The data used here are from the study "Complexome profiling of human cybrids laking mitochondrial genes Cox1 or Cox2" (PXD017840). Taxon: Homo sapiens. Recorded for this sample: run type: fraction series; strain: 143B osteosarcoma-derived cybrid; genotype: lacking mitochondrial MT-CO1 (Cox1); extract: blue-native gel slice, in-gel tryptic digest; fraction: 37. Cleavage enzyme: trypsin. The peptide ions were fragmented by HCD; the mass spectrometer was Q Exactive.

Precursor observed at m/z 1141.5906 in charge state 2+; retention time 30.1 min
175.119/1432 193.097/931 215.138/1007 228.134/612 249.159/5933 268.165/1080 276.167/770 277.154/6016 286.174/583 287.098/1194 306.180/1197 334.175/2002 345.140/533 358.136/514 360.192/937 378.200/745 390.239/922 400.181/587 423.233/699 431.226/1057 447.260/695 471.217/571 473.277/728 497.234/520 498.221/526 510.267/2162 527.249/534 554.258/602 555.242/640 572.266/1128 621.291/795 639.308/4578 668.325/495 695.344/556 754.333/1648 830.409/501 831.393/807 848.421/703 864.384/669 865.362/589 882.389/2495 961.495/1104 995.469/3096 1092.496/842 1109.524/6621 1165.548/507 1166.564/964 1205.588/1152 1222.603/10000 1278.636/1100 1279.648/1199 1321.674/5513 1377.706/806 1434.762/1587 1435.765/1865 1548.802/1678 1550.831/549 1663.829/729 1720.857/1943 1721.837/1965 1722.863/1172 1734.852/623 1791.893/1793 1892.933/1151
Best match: IYLTAD[Carbamidomethyl]NLVLNLQDESFTR
How sure: medium, 75%
Measured neutral mass: 2281.167 Da
Peak annotations: 175.119 -> y1+ | 215.138 -> int. LT | 228.134 -> int. NL | 249.159 -> a2+ | 268.165 -> int. LTA-H2O | 276.167 -> y2+ | 277.154 -> b2+ | 286.174 -> int. LTA | 287.098 -> int. D[Carbamidomethyl]N | 345.140 -> int. TAD[Carbamidomethyl] | 358.136 -> int. AD[Carbamidomethyl]N | 360.192 -> int. YLT-H2O | 378.200 -> int. YLT | 390.239 -> b3+ | 400.181 -> int. D[Carbamidomethyl]NL | 423.233 -> y3+ | 471.217 -> int. AD[Carbamidomethyl]NL | 473.277 -> b4-H2O+ | 510.267 -> y4+ | 621.291 -> y5-H2O+ | 639.308 -> y5+ | 754.333 -> y6+ | 830.409 -> b7-H2O+ | 831.393 -> b7-NH3+ | 848.421 -> b7+ | 864.384 -> y7-H2O+ | 865.362 -> y7-NH3+ | 882.389 -> y7+ | 961.495 -> b8+ | 995.469 -> y8+ | 1092.496 -> y9-NH3+ | 1109.524 -> y9+ | 1205.588 -> y10-NH3+ | 1222.603 -> y10+ | 1321.674 -> y11+ | 1434.762 -> y12+ | 1435.765 -> y12+ isotope | 1548.802 -> y13+ | 1720.857 -> y14+ | 1791.893 -> y15+ | 1892.933 -> y16+